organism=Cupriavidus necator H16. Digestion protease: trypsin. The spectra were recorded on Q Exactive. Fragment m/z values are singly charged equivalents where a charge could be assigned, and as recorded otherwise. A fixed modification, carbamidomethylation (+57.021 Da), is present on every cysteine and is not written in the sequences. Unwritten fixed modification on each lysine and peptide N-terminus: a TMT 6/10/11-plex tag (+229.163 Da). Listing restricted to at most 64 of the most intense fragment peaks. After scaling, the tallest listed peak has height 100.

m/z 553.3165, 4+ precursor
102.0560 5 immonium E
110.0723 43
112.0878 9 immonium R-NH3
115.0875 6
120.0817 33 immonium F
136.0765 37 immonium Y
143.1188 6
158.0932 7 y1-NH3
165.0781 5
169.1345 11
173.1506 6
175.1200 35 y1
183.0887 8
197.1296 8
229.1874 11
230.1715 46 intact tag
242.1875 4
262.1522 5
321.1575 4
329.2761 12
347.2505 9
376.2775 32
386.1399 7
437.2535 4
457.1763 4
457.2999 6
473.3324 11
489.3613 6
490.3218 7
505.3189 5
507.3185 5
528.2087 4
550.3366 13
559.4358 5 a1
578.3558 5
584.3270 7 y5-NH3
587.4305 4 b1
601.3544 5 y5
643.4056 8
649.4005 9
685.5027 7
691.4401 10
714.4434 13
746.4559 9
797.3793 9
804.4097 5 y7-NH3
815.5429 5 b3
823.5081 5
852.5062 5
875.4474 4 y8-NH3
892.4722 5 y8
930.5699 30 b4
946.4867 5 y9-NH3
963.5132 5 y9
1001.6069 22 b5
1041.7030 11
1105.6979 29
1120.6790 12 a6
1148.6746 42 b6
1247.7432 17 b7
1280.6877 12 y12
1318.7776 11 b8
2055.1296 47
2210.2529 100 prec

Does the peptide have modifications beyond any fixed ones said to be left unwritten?
No, none.

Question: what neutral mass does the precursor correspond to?
Neutral mass: 2209.237 Da; formula: (m/z − 1.00728) × 4.

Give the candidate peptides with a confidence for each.
KVEDAFVAAGYGVNRR 99%

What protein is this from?
ABC-type transporter, periplasmic component: SulT family (H16_A1019, Q0KCW0), residues 90 to 105.

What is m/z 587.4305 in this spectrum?
m/z 587.4305 is identified as b1, representing the first residue (K), charge 1+.